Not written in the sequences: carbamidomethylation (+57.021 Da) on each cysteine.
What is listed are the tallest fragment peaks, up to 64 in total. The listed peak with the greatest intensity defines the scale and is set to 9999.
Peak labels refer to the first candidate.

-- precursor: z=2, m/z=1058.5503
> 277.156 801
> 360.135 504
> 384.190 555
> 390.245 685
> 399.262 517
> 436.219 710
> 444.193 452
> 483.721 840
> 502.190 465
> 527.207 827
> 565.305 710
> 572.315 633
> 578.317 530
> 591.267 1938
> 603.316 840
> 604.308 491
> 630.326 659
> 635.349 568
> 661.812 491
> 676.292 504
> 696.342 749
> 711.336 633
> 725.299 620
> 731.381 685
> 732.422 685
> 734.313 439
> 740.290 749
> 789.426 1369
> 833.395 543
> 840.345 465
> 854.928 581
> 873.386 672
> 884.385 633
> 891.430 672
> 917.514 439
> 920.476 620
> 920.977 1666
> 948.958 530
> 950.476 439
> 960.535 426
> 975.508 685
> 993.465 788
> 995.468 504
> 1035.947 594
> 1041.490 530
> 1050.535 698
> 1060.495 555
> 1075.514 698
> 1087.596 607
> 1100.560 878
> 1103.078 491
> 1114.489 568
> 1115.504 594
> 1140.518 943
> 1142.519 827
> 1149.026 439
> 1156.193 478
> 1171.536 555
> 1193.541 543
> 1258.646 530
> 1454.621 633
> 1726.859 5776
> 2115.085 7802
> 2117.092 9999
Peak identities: 591.267 -> y5, 1087.596 -> y11, 1726.859 -> y17, 920.476 -> y18^2+, 277.156 -> b2, 390.245 -> b3, 1100.560 -> b10, 854.928 -> y17-18^2+
Proposed peptide: YLLPDQADLAGVAVVGEETR
Confidence: 90%
Formula: C93H150N24O32
Matched intensity: 19%
Bond coverage: 5 of 19
Observed mass: 2115.086 Da

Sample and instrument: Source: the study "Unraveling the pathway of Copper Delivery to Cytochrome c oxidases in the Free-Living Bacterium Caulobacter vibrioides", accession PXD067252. Biological source: Caulobacter vibrioides NA1000. Sample conditions: strain: NA1000; material: whole cells. Digested with trypsin. Spectra from timsTOF Pro.